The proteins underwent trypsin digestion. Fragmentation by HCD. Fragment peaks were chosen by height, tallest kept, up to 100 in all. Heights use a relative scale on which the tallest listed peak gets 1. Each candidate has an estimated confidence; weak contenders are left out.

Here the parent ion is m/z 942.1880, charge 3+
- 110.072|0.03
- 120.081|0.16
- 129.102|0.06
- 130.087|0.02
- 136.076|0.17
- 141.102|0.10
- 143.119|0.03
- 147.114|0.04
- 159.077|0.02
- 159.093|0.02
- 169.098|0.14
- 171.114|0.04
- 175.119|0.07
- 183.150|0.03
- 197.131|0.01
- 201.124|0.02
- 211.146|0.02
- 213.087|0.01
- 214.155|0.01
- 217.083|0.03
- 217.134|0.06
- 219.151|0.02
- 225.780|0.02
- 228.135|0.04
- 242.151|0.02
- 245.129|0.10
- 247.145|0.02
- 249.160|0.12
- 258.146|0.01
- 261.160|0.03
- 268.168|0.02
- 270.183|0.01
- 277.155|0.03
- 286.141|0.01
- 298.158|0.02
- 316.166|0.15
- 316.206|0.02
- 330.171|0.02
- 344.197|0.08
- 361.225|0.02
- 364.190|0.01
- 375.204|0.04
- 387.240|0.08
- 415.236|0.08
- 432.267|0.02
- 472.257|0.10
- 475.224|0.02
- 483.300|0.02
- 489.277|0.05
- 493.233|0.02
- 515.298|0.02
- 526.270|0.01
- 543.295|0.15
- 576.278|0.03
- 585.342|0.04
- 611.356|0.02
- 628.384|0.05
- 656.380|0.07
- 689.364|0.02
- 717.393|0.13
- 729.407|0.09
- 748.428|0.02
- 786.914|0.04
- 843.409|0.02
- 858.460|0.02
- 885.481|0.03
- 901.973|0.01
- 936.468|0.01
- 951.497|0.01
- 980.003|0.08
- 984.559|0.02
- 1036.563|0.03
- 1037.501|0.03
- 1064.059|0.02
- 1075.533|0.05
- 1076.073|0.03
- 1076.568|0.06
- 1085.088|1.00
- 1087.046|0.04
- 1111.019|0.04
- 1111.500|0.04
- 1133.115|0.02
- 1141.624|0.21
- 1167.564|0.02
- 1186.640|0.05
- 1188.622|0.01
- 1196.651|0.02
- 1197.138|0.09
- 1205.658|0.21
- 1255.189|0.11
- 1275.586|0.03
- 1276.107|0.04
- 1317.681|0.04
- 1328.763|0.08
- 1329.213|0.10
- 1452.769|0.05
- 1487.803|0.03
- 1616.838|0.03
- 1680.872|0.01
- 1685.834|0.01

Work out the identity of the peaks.
y1 at 175.119, y3 at 361.225, y4 at 489.277, y6 at 717.393, y10 at 1075.533, y11 at 1188.622, y13^2 at 729.407, y14^2 at 786.914, y16^2 at 901.973, y17^2 at 951.497, y18^2 at 980.003, y19^2 at 1036.563, y20^2 at 1085.088, y21^2 at 1141.624, y22^2 at 1205.658, y23^2 at 1255.189, b2 at 169.098, b3 at 316.166, b4 at 415.236, b5 at 543.295, b6 at 656.380, y3-NH3 at 344.197, y4-NH3 at 472.257, y20-H2O^2 at 1076.073, y20-NH3^2 at 1076.568, y21-NH3^2 at 1133.115, y22-H2O^2 at 1196.651, y22-NH3^2 at 1197.138, b3-H2O at 298.158, b5-NH3 at 526.270, a2 at 141.102, a4 at 387.240, a5 at 515.298, a6 at 628.384, int. LG-CO at 143.119, int. LG at 171.114, int. IP-CO at 183.150, int. VT at 201.124, int. IP at 211.146, int. QI-CO at 214.155, int. PF-CO at 217.134, int. FV-CO at 219.151, int. VQ at 228.135, int. QI at 242.151, int. PF at 245.129, int. FV at 247.145, int. GVT at 258.146, int. PLG at 268.168, int. LGV at 270.183, int. FVQ at 375.204, int. PFVQI at 585.342, F immonium at 120.081

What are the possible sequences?
APFVQIPLGVTEDRLIGSVDVEQSVR
Chance of being right: 90%